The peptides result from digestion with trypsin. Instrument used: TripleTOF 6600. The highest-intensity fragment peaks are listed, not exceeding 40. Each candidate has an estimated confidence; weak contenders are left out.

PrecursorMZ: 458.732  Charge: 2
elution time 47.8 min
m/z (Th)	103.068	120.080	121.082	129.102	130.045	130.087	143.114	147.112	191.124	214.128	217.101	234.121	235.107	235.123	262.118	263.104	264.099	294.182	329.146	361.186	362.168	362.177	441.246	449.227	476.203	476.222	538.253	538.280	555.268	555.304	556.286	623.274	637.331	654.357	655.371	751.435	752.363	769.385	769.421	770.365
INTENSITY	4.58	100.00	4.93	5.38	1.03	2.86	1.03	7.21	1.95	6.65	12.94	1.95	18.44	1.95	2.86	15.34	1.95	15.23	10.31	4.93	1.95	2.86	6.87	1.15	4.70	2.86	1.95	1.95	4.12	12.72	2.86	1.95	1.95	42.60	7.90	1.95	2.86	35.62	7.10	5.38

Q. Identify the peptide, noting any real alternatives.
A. FDVNFFK - confident, 99%

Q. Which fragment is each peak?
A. imm(F) at 120.080 | y5+ at 654.357 | y6+ at 769.385 | a2+ at 235.107 | b2+ at 263.104 | y2+ at 294.182 | y4+ at 555.304 | DVN internal at 329.146 | y5+ isotope at 655.371 | y1+ at 147.112 | y3+ at 441.246 | y1-H2O+ at 129.102 | b6+ at 770.365 | imm(F) isotope at 121.082 | VNF internal at 361.186 | y1-NH3+ at 130.087 | NF internal at 262.118 | b4+ at 476.222 | b6-H2O+ at 752.363 | NF-CO internal at 234.121 | b3+ at 362.168 | y4-NH3+ at 538.253 | b5+ at 623.274 | y5-NH3+ at 637.331

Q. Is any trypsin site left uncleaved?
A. No, none.